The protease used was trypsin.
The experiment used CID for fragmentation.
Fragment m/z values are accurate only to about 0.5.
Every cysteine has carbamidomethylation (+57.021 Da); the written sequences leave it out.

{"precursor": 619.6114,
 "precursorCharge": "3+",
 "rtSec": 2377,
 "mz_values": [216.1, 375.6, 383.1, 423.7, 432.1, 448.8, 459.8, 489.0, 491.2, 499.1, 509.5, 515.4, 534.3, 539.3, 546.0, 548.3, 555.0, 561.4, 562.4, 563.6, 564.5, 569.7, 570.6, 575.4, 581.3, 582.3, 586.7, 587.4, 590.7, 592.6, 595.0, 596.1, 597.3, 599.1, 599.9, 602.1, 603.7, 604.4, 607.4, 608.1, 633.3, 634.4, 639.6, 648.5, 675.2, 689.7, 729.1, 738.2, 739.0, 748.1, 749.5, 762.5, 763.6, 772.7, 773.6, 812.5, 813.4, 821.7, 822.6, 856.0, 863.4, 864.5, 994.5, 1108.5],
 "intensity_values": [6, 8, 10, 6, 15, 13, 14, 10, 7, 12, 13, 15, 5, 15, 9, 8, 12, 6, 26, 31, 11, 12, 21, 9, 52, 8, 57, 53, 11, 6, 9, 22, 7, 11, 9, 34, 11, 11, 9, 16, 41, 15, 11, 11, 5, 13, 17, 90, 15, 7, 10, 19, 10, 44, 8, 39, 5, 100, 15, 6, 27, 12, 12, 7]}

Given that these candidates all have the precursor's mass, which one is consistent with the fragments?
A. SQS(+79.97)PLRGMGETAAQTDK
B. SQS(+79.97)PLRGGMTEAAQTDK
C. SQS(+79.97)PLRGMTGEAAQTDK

The peptide is SQS(+79.97)PLRGGMTEAAQTDK (B). Totals of matched b and y ions: 18 for A, 20 for B and 17 for C.

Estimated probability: 98%
Fragment annotation: b2 (216.1); b3 (383.1); b8++ or y8++ (432.1); b9-H3PO4++ (448.8); y4 (491.2); b10-H2O++ (539.3); y11-H2O++ (546.0); y11++ (555.0); y5 (562.4); b11-H3PO4++ (563.6); b5-H2O (575.4); parent-H3PO4+++ (586.7); y16+++ (590.7); y6 (633.3); y6 M+1 (634.4); b12++ (648.5); y13++ (689.7); y14-H2O++ (729.1); y14++ (738.2); b14++ (748.1); b15-H3PO4++ or b6 (749.5); y7 (762.5); y7 M+1 (763.6); y15-H3PO4++ (772.7); y15-H2O++ (812.5); y15++ (821.7); b16++ (856.0); y8 or b8 (863.4); y9 or b9 (994.5); y11 (1108.5)